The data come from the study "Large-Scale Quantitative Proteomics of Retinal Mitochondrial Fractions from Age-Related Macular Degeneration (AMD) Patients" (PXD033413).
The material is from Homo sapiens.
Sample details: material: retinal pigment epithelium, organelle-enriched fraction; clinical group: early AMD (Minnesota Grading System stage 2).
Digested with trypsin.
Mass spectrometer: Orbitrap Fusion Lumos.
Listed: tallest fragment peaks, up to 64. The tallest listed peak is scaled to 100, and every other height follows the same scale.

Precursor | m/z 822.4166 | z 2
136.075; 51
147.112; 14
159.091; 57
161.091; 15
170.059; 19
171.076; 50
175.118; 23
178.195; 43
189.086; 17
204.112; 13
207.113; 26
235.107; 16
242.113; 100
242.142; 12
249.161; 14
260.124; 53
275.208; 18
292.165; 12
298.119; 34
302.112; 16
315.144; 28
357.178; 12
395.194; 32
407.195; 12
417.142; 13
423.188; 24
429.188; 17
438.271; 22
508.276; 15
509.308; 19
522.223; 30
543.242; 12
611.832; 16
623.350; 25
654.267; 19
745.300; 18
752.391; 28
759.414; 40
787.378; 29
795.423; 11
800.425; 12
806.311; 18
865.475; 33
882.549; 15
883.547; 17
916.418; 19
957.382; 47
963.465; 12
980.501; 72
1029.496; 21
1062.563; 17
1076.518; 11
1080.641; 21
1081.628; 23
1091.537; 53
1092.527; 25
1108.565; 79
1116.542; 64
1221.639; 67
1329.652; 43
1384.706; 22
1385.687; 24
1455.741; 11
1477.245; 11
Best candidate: TSAYLQDIENAYKK
How sure: 0.99
Other candidates: none
Modified residues: none | Elemental formula: C73H114N18O25 | Calculated mass: 1642.8203 Da | Bonds covered: 12 of 13 | Observed mass: 1642.819 Da | Cleavage: one end was not made by the enzyme
Ions assigned: [(136.075, "Y immonium"), (147.112, "y1"), (161.091, "a2"), (171.076, "b2-H2O"), (189.086, "b2"), (207.113, "internal-AY-CO"), (235.107, "internal-AY"), (242.113, "b3-H2O"), (260.124, "b3"), (275.208, "y2"), (292.165, "internal-YK"), (357.178, "internal-LQD"), (395.194, "a4"), (423.188, "b4"), (438.271, "y3"), (509.308, "y4"), (623.350, "y5"), (752.391, "y6"), (865.475, "y7"), (963.465, "y8-NH3"), (980.501, "y8"), (1091.537, "y9-NH3"), (1108.565, "y9"), (1221.639, "y10"), (1384.706, "y11"), (1455.741, "y12")]